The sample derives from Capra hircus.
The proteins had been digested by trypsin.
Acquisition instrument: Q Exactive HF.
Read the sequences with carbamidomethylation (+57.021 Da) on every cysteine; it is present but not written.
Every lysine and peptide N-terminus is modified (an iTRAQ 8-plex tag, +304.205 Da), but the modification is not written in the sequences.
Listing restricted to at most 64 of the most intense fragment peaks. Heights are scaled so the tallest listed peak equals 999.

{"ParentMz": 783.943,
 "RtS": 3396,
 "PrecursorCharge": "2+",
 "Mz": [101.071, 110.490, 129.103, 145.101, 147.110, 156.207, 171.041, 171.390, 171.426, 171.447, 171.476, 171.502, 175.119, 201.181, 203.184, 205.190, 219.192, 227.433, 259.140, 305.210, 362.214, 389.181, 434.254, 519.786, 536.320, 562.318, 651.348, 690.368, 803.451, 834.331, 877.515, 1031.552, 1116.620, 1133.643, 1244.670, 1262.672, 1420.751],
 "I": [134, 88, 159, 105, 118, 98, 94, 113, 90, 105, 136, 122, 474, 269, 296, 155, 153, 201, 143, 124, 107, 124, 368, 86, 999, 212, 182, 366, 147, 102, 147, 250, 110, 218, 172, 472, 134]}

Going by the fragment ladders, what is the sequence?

The 2+ precursor at m/z 783.943 corresponds to a neutral mass of 1565.871 Da.

y ions, from the C-terminus, starting at water plus a proton (19.018):
y1 175.119: +156.101 = R
y 536.320: +361.201 = an unresolved gap
y 651.348: +115.028 = D
y 877.515: +226.167 = a mass that would fit L/I + L/I
y 1133.643: +256.128 = a mass that would fit Q + Q
Subtract the last y ion from the whole peptide (MH+): 433.24 = E with the terminal +304.21

b series, read from the N-terminus, beginning at a proton (1.007):
b1 434.254: +433.247 = E with the terminal +304.21
b2 562.318: +128.064 = Q
b3 690.368: +128.050 = Q
b4 803.451: +113.083 = L/I
b6 1031.552: +228.101 = possibly D + L/I, or E + V, or M + P, or N + N

From b 803.451, y 651.348 and the neutral mass: 113.09 = L/I

So far the sequence reads EQQLLD[gap 361.201]R, with masses in place of the unread parts. Mass does not tell L from I, so L stands for either.

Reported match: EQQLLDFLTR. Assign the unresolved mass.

FLT weighs 361.200, for the gap of 361.201.
The peptide's calculated mass is 1565.872 Da.

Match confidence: confident
Fragment annotation: imm. Q (101.071), y1 (175.119), y2-NH3 (259.140), b1 (434.254), y4 (536.320), b2 (562.318), y5 (651.348), b3 (690.368), b4 (803.451), y7 (877.515), b6 (1031.552), y9-NH3 (1116.620), y9 (1133.643)